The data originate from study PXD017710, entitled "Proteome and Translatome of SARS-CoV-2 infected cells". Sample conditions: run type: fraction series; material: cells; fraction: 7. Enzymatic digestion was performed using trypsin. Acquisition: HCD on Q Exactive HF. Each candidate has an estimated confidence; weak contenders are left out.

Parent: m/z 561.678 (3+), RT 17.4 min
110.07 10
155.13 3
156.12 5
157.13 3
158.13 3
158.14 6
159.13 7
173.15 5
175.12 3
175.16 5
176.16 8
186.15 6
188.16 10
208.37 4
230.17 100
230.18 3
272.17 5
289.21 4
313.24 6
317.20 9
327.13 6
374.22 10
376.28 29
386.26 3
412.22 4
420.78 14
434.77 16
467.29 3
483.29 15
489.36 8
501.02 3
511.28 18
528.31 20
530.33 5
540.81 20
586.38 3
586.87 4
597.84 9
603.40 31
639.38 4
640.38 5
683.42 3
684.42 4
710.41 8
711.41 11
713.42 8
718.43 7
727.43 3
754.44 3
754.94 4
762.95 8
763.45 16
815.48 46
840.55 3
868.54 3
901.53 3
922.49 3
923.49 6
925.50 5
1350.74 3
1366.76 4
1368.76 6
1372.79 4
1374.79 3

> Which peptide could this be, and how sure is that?
[+229.1629]-SGHK[+229.1629]PDNIK[+229.1629]
Reliability: high
Close rivals: none

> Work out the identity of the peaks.
110.07,immonium H
230.17,whole tag
289.21,a1
317.20,b1
327.13,int(PDN)
374.22,b2
376.28,y1
434.77,b4(2+)
483.29,a3
489.36,y2
511.28,b3
540.81,b6(2+)
586.38,y3-17
586.87,y6(2+)
597.84,b7(2+)
603.40,y3
718.43,y4
815.48,y5
840.55,a4
868.54,b4

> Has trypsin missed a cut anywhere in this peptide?
There are none.

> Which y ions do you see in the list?
y1, y2, y3, y4, y5 and y6.